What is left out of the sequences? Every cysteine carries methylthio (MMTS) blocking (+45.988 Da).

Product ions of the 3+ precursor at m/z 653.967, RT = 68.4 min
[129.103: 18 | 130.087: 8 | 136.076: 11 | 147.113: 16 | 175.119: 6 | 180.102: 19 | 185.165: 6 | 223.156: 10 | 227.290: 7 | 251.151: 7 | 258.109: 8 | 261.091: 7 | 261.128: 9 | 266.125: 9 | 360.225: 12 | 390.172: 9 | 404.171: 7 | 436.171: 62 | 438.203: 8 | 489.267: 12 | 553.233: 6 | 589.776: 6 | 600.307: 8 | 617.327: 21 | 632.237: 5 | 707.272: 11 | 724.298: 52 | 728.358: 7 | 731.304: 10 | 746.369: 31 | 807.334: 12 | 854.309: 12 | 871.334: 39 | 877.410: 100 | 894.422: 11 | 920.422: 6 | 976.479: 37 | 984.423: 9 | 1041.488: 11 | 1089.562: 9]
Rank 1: LM(ox)EYGNM(ox)LVMEQENVK
Confidence in the match: 99%
Also possible: none close
Modified residues: oxidation on M2 and oxidation on M7
Formula: C82H134N20O29S3
Calculated mass: 1958.8788 Da
Explained intensity: 71%
Backbone bonds with an ion: 12 of 15
Observed mass: 1958.879 Da
Assigned peaks:
[129.103: 18 y1-H2O | 130.087: 8 y1-NH3 | 136.076: 11 immonium Y | 147.113: 16 y1 | 175.119: 6 ? | 180.102: 19 ? | 185.165: 6 ? | 223.156: 10 ? | 227.290: 7 ? | 251.151: 7 ? | 258.109: 8 int. EQ | 261.091: 7 int. ME | 261.128: 9 b2 | 266.125: 9 ? | 360.225: 12 y3 | 390.172: 9 b3 | 404.171: 7 ? | 436.171: 62 ? | 438.203: 8 ? | 489.267: 12 y4 | 553.233: 6 b4 | 589.776: 6 ? | 600.307: 8 ? | 617.327: 21 y5 | 632.237: 5 ? | 707.272: 11 b6-NH3 | 724.298: 52 b6 | 728.358: 7 y6-H2O | 731.304: 10 ? | 746.369: 31 y6 | 807.334: 12 b7-CH4SO | 854.309: 12 b7-NH3 | 871.334: 39 b7 | 877.410: 100 y7 | 894.422: 11 ? | 920.422: 6 b8-CH4SO | 976.479: 37 y8 | 984.423: 9 b8 | 1041.488: 11 ? | 1089.562: 9 y9]

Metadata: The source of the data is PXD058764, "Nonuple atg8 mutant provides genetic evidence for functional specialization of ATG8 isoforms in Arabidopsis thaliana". Sample source (organism): Arabidopsis thaliana. Sample conditions: strain: Col-0; material: seedlings, 7-day-old; extract: streptavidin pull-down of biotinylated proteins, on-bead trypsin digest. Digestion: trypsin. Tandem mass spectra were obtained on Orbitrap Exploris 480 by means of HCD fragmentation.